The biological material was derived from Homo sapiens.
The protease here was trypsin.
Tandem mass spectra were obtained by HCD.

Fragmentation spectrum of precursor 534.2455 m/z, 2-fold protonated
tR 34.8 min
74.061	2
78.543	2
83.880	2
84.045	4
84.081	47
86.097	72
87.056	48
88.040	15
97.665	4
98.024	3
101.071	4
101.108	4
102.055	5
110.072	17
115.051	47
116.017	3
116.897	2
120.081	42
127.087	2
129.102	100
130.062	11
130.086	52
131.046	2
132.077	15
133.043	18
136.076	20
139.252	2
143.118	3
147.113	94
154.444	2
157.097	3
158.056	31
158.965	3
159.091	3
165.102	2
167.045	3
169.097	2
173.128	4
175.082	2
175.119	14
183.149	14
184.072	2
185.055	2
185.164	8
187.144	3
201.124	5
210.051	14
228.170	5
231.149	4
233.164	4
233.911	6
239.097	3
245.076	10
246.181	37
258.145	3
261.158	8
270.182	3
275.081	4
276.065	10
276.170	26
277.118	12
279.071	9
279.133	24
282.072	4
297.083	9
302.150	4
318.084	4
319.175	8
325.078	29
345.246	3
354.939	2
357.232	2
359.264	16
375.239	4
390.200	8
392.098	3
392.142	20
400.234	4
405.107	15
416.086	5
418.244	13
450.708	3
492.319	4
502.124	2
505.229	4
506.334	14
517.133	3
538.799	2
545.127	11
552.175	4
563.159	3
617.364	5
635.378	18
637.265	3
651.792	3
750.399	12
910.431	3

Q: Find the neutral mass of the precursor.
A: 1066.476 Da, where the mass equals 2 times (m/z − 1.00728).

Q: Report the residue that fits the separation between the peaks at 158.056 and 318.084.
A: Difference 160.028, in line with cysteine (C) with carbamidomethylation (residue mass 160.031).

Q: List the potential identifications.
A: (carb)-NC(cam)DEFLVK
Probability correct: 0.99

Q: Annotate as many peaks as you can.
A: immonium E-H2O at 84.045, immonium K-NH3 at 84.081, immonium L/I at 86.097, immonium N at 87.056, immonium D at 88.040, immonium K at 101.108, immonium E at 102.055, immonium F at 120.081, y1-H2O at 129.102, a1 at 130.062, y1-NH3 at 130.086, immonium C(cam) at 133.043, y1 at 147.113, b1 at 158.056, y2-H2O at 228.170, y2 at 246.181, b2 at 318.084, y3 at 359.264, internal-EFL at 390.200, internal-DEF at 392.142, internal-C(cam)DE at 405.107, b3-NH3 at 416.086, internal-DEFL at 505.229, y4 at 506.334, b4-NH3 at 545.127, internal-C(cam)DEF at 552.175, y5-H2O at 617.364, y5 at 635.378, y6 at 750.399, y7 at 910.431

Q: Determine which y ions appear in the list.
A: y1, y2, y3, y4, y5, y6 and y7.

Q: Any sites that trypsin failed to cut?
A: No missed sites.